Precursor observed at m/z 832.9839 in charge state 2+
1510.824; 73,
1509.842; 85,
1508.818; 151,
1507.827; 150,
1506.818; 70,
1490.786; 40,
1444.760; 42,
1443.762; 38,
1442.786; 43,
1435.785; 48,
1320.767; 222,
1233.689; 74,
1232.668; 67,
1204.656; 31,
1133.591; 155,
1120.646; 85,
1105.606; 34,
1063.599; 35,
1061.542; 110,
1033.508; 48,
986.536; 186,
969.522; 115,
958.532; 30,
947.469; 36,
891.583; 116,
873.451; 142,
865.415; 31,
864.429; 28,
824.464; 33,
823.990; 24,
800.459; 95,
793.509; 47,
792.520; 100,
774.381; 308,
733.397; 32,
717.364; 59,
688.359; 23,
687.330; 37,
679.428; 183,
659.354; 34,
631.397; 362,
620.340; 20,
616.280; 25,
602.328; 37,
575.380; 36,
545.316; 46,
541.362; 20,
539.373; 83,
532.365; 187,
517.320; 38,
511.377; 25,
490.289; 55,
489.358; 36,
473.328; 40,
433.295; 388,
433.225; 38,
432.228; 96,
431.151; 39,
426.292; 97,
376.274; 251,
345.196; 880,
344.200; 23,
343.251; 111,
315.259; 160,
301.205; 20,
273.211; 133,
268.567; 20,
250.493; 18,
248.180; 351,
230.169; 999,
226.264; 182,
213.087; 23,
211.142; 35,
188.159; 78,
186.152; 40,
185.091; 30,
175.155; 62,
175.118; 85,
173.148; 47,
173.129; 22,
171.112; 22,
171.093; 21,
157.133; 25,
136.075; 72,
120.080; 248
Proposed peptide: (+229.16)-N(+0.98)SLGGDVLFVGK(+229.16) (prob. 0.99)
PTMs: a TMT 6/10/11-plex tag on the N-terminus, deamidation on N1 and a TMT 6/10/11-plex tag on K12
Calculated monoisotopic mass: 1663.9551 Da
Matched intensity: 55%
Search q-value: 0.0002
Organism: Homo sapiens
Stretches of unproven order: none
Fragment annotation: y1 376.274; y2 433.295; y3 532.365; y4 679.428; y5 792.520; y6 891.583; y9 1120.646; y11 1320.767; b1 345.196; b2 432.228; b3 545.316; b4 602.328; b5 659.354; b6 774.381; b7 873.451; b8 986.536; b9 1133.591; b10 1232.668; a3 517.320; a8 958.532; a9 1105.606; p-NH3^2 824.464; int. LG 171.112; imm F 120.080; cleaved tag 230.169

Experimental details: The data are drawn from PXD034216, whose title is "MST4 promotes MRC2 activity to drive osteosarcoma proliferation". This one is from Homo sapiens. Conditions of this sample: strain: SaOS-2; material: osteosarcoma cells; tmt mix: MST4 overexpression and empty vector control, three replicates each. Protein cleavage by trypsin. Acquisition: HCD on Orbitrap Fusion.